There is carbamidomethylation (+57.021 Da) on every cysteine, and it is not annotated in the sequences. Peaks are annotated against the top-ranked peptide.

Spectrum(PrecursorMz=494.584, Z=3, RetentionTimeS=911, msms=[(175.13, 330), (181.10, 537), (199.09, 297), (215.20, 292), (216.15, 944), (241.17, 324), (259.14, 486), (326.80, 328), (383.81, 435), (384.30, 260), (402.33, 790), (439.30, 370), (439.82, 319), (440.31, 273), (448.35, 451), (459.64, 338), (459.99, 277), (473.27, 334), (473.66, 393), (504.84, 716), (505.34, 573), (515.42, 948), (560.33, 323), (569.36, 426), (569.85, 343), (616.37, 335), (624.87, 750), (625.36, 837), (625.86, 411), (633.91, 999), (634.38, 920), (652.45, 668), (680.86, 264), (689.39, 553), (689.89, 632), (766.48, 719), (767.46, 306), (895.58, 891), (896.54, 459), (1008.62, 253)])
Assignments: 175.13 = y1 +R, 402.33 = y3 +NL, 515.42 = y4 +I, 652.45 = y5 +H, 326.80 = y5²⁺, 766.48 = y6 +N, 383.81 = y6²⁺, 895.58 = y7 +E, 448.35 = y7²⁺, 1008.62 = y8 +I, 504.84 = y8²⁺, 633.91 = y10²⁺ +EE, 216.15 = b2 +SQ, 199.09 = b2-NH3, 459.99 = y11-H2O³⁺ or y11-NH3³⁺, 569.36 = y9²⁺ or b5-H2O, 767.46 = y6 isotope, 896.54 = y7 isotope
Leading candidate: SQEEIENHINLR [0.99]
Elemental formula: C61H100N20O23 | Intensity explained: 51% | Bonds covered: 8 of 11 | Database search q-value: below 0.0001 | Measured neutral mass: 1480.730 Da | Order taken from the database: S1-Q2, N10-L11

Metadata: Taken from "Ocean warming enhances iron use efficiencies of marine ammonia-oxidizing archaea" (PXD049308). This sample is of Nitrosopumilus maritimus SCM1 origin. Conditions of this sample: strain: SCM1; material: whole cells; medium: trace metal clean medium with 1 mM ammonia. Digested with trypsin. Instrument for these spectra: Orbitrap Fusion. Low-resolution MS/MS; allow 0.5 m/z on fragment masses.